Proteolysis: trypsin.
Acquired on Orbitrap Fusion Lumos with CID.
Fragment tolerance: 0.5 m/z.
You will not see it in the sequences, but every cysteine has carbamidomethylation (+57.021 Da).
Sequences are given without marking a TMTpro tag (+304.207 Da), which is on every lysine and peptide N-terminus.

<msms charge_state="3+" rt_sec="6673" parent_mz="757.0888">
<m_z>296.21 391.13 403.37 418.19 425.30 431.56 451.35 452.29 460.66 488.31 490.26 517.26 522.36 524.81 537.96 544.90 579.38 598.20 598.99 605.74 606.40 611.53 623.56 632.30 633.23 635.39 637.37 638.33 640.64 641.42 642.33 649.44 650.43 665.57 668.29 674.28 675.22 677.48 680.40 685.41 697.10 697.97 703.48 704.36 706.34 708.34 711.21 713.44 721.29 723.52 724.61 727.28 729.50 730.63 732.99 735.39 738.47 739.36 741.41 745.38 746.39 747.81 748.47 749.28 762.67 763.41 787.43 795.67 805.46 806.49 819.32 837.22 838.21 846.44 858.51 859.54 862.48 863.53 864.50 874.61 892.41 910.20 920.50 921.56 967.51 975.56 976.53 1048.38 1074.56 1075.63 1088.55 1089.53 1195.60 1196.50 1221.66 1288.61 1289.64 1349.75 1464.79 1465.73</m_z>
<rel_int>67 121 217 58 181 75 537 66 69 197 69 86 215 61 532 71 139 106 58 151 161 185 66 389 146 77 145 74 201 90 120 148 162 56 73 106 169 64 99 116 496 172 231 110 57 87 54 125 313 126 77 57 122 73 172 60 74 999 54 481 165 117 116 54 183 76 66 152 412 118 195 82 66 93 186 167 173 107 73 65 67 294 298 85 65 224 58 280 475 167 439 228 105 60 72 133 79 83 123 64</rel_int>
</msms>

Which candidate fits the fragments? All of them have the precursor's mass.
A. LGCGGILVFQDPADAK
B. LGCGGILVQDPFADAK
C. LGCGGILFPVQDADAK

Selected: A, LGCGGILVFQDPADAK. Ion matches (b and y): 22 for A, 13 for B and 10 for C.

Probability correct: 0.99
Fragment assignments:
mz,ion
403.37,y_5++
418.19,b_1
451.35,y_1
452.29,y_1 iso1
460.66,y_6++
522.36,y_2
524.81,y_7++
537.96,b_8++
598.20,y_8++
611.53,b_9++
635.39,b_3
637.37,y_3
638.33,y_3 iso1
674.28,b_4-H2O
708.34,y_4
732.99,b_11++
787.43,y_5-H2O
805.46,y_5
806.49,y_5 iso1
862.48,b_6
863.53,b_6 iso1
874.61,b_14++
910.20,b_15++
920.50,y_6
921.56,y_6 iso1
975.56,b_7
976.53,b_7 iso1
1074.56,b_8
1075.63,b_8 iso1
1195.60,y_8
1196.50,y_8 iso1
1221.66,b_9
1349.75,b_10
1464.79,b_11
1465.73,b_11 iso1